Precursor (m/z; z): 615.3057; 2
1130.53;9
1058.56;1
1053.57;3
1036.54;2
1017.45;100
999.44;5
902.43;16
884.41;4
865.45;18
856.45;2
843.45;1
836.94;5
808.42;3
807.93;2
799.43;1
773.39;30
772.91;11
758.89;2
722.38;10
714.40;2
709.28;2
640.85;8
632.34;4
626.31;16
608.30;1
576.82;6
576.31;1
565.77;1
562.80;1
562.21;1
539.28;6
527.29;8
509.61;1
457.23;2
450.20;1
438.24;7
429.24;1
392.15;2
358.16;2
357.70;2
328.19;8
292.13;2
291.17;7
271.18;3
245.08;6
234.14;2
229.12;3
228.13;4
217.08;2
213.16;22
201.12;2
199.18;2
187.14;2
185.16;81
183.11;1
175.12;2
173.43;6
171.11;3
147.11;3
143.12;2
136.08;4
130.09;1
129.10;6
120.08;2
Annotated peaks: 120.08 [Imm-F], 129.10 [y1-H2O], 130.09 [y1-NH3], 147.11 [y1], 185.16 [a2], 201.12 [int. ID-CO], 213.16 [b2], 217.08 [int. DE-CO], 229.12 [int. ID], 234.14 [y2], 245.08 [int. DE], 291.17 [y3], 292.13 [int. FGS], 328.19 [b3], 358.16 [int. IDE], 392.15 [int. DEF], 429.24 [a4], 438.24 [y4], 457.23 [b4], 539.28 [y5], 565.77 [y10^2], 626.31 [y6], 773.39 [y7], 884.41 [y8-H2O], 902.43 [y8], 999.44 [y9-H2O], 1017.45 [y9], 1130.53 [y10]
Proposed sequence: VIDEFSTFGSK (very high, 99%)
Chemical formula: C56H84N12O19 | Calculated mass: 1228.5976 Da | Bonds covered: 10 of 10 | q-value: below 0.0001 | Source protein: Transketolase (WMQ36_01990, A0ABV1D3S5) | Precursor neutral mass: 1228.597 Da

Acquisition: Sample details: material: cell lysate; treatment: vehicle (DMSO); time: 4 h. The digestion used trypsin. Instrument: Orbitrap Fusion.